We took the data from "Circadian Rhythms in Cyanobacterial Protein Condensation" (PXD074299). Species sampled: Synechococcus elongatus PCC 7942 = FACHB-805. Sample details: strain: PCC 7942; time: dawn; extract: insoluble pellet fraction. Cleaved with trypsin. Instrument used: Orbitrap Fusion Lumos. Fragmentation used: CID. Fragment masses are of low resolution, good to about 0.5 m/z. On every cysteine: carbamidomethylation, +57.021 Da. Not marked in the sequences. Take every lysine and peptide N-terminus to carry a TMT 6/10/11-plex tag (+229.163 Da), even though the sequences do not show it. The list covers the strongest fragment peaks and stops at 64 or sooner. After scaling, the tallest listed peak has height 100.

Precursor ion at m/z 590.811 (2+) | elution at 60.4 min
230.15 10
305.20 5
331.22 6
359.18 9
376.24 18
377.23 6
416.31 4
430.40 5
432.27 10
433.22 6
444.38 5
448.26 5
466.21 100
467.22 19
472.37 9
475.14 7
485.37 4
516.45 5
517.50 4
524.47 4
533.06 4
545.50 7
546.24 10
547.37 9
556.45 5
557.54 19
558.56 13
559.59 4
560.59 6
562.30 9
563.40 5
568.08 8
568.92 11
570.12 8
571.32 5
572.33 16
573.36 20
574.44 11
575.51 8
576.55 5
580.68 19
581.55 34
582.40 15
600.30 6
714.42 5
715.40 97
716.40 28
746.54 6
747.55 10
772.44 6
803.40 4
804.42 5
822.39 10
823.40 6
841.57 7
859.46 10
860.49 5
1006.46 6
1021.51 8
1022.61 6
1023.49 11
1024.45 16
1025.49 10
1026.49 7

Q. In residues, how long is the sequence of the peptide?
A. Peptide length = 8 residues.

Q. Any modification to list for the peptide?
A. No modifications to list.

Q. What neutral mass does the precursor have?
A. Mass (neutral) 1179.607 Da, computed as (m/z − 1.00728) × 2.

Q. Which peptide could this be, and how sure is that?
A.
- EIQDGSFR	0.99

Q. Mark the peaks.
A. 466.21 [y4] | 715.40 [b4] | 581.55 [p-H2O++] | 716.40 [b4 M+1] | 467.22 [y4 M+1] | 572.33 [a3] | 859.46 [b6] | 822.39 [y7] | 359.18 [b1] | 472.37 [b2] | 841.57 [b6-H2O] | 772.44 [b5] | 823.40 [y7 M+1] | 1006.46 [b7] | 331.22 [a1] | 600.30 [b3] | 444.38 [a2] | 448.26 [y4-H2O] | 804.42 [y7-H2O] | 305.20 [y2-NH3] | 860.49 [b6 M+1]

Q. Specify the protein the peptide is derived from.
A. Uncharacterized protein (Synpcc7942_0293, Q31RJ4), residues 51 to 58.

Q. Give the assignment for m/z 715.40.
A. At m/z 715.40 the ion is b4, which denotes the first 4 residues (EIQD), charge 1+.

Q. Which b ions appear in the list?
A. b1, b2, b3, b4, b5, b6 and b7.